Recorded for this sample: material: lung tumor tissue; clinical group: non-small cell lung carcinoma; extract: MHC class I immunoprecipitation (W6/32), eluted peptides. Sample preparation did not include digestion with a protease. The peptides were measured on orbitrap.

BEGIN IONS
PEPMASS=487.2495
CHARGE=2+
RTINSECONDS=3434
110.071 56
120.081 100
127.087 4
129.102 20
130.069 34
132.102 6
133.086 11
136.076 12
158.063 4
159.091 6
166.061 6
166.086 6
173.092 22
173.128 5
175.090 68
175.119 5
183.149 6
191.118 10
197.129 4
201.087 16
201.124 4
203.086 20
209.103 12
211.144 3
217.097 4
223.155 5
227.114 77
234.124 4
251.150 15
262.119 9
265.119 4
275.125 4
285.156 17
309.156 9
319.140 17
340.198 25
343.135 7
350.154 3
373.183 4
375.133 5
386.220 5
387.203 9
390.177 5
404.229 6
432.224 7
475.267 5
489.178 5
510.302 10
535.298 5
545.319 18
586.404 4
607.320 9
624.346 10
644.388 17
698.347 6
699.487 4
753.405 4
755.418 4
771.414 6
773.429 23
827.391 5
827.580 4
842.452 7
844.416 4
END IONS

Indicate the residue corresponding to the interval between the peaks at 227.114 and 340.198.
The gap equals 113.084 and corresponds to leucine or isoleucine (L/I), which has a residue mass of 113.084.

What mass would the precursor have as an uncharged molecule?
Subtract 1.00728 from the m/z and multiply the result by 2: 972.484 Da.

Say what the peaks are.
| m/z | ion |
|---|---|
| 227.114 | y2 |
| 340.198 | y3 |
| 510.302 | y5 |
| 624.346 | y6 |
| 771.414 | y7 |
| 842.452 | y8 |
| 203.086 | b2 |
| 350.154 | b3 |
| 209.103 | y2-H2O |
| 607.320 | y6-NH3 |
| 175.090 | a2 |
| 223.155 | int. IH-CO |
| 234.124 | int. FN-CO |
| 251.150 | int. IH |
| 262.119 | int. FN |
| 285.156 | int. NGI |
| 319.140 | int. FNG |
| 390.177 | int. AFNG |
| 432.224 | int. FNGI |
| 110.071 | imm(H) |
| 120.081 | imm(F) |

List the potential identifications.
1. MAFNGIIHA (confidence 99%)

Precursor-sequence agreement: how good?
The expected m/z is 487.2498, making the error -0.7 ppm.